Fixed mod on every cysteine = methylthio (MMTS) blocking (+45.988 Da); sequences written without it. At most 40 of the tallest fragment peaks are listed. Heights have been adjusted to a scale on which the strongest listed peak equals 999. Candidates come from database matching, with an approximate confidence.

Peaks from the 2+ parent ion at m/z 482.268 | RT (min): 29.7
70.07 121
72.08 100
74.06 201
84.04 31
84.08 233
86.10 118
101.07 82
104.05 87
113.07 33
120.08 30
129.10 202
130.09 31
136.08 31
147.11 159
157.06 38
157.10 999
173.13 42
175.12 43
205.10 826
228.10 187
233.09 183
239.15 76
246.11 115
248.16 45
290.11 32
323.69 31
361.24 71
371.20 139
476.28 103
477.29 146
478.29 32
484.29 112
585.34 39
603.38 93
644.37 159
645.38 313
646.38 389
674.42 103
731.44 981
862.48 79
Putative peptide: TMGAK(gg)ITK 0.90
PTMs: a diglycine remnant of ubiquitin on K5; Theoretical neutral mass: 962.5219 Da; Explained intensity: 54%; Bond coverage: 7 of 7; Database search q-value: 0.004; Source protein: Fructose-bisphosphate aldolase (FBA1, P14540); Residues: 341-348; Order not fixed by the main ion series: none
Ion assignments:
- 74.06: a1
- 84.08: imm K-NH3
- 86.10: imm L/I
- 104.05: imm M
- 129.10: y1-H2O
- 130.09: y1-NH3
- 147.11: y1
- 205.10: a2
- 233.09: b2
- 248.16: y2
- 290.11: b3
- 361.24: y3
- 371.20: internal GAK(gg)
- 484.29: internal GAK(gg)I
- 603.38: y4
- 674.42: y5
- 731.44: y6
- 862.48: y7

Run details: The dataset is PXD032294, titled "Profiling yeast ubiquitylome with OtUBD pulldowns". The analysed material came from Saccharomyces cerevisiae. The protease used was trypsin. The mass spectrometer was Q Exactive.